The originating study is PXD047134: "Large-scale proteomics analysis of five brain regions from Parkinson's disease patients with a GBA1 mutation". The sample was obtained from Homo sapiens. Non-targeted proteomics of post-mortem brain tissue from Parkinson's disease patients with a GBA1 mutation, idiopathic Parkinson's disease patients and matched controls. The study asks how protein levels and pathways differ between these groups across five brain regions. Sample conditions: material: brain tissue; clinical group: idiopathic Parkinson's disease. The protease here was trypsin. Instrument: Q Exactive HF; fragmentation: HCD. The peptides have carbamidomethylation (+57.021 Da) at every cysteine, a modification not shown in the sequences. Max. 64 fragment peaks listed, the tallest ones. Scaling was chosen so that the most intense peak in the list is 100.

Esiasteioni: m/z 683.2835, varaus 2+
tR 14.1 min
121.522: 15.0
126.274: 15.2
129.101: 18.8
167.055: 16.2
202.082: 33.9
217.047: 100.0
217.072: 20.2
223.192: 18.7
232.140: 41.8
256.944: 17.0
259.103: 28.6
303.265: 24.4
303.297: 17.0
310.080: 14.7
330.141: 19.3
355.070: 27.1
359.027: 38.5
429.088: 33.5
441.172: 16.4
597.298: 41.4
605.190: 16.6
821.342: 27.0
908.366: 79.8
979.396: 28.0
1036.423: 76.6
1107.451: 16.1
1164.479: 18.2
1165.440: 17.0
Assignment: NSGAGASSGGSGEN(+0.98)GR
Match confidence: probable
Next best: -
PTMs: deamidation on N14 | Monoisotopic mass: 1364.5553 Da | Error: -2.1 ppm | Explained intensity: 46% | Backbone bonds with an ion: 7 of 15 | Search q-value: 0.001 | Source protein: Glutamate receptor 1 (GRIA1, P42261) | Location: 862-877 | Order not shown by the fragments: N1-S2, S8-N14, G15-R16
Peaks accounted for: [(202.082, "b(2)"), (232.140, "y(2)"), (259.103, "b(3)"), (330.141, "b(4)"), (441.172, "b(6)-NH3"), (821.342, "y(9)"), (908.366, "y(10)"), (979.396, "y(11)"), (1036.423, "y(12)"), (1107.451, "y(13)"), (1164.479, "y(14)")]